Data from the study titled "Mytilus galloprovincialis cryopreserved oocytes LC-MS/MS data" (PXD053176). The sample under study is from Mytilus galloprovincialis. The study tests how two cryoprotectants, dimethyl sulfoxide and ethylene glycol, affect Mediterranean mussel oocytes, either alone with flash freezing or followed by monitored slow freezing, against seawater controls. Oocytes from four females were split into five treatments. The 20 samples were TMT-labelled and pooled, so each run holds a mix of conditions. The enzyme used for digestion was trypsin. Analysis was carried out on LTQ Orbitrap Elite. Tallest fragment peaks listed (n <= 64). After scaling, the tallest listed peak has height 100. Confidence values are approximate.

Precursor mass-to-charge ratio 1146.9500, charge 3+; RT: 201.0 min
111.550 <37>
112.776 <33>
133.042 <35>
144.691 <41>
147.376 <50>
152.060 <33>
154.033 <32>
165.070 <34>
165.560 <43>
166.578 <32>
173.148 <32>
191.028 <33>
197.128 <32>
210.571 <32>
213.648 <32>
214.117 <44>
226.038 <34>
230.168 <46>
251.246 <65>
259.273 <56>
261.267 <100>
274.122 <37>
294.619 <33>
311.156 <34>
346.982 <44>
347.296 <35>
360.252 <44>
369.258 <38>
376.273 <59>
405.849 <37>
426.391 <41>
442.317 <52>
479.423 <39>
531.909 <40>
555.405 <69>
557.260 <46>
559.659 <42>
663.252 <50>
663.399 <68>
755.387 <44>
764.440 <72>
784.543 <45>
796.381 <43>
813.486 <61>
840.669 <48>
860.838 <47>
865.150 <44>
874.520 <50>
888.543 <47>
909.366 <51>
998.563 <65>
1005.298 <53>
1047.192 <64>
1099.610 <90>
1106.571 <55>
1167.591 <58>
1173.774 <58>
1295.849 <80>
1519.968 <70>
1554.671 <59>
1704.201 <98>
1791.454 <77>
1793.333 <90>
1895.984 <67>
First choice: (tmt)-IVIEEGQTITATC(cam)LAQGSPSIIYTWTK(tmt) (0.90)
Bonds covered: 8 of 26 | Source protein: Hemicentin (MGAL_10B047027, A0A8B6FU41) | Residues whose order the peaks leave open: I1-V2, G6-Q7, I9-Y23, W25-T26
Annotated peaks: 1099.610 b8, 764.440 y4, 555.405 b3, 663.399 y3, 998.563 b7, 813.486 b5, 376.273 y1, 442.317 b2, 230.168 cleaved tag, 133.042 imm. C(cam)